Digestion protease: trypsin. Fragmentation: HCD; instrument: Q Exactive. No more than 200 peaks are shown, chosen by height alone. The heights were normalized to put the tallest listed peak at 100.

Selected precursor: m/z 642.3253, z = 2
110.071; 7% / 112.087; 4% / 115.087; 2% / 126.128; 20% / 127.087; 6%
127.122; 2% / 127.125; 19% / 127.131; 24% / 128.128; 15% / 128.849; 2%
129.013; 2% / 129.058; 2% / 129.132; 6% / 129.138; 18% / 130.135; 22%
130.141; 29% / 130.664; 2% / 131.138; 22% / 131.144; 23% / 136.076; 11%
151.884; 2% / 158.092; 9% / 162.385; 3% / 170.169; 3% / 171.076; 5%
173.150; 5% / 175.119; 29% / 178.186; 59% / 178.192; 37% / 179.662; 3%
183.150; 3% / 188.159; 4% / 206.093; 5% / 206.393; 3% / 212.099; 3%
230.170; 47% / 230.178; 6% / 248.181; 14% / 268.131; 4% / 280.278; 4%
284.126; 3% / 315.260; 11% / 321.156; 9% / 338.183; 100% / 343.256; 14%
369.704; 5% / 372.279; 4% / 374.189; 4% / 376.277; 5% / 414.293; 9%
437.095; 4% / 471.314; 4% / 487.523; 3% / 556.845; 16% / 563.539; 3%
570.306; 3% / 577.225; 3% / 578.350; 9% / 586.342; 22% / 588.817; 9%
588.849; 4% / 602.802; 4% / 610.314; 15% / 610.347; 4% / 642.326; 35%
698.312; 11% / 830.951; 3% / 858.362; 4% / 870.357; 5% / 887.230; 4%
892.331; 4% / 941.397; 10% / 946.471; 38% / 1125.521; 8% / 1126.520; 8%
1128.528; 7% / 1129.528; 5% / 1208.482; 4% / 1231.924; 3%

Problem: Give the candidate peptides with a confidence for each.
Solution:
- (tmt)-IAGDTSGDYR	99%

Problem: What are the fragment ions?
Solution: y1 at 175.12, y2 at 338.18, y6 at 698.31, y8 at 870.36, y9 at 941.40, b1 at 343.26, b2 at 414.29, b3 at 471.31, b4 at 586.34, b8 at 946.47, y1-NH3 at 158.09, y2-NH3 at 321.16, a1 at 315.26, precursor^2+ at 642.33, immonium R-NH3 at 112.09, immonium Y at 136.08, tag ion at 230.17, reporter at 126.13, reporter at 127.12, reporter at 127.13, reporter at 127.13, reporter at 128.13, reporter at 129.13, reporter at 129.14, reporter at 130.14, reporter at 130.14, reporter at 131.14, reporter at 131.14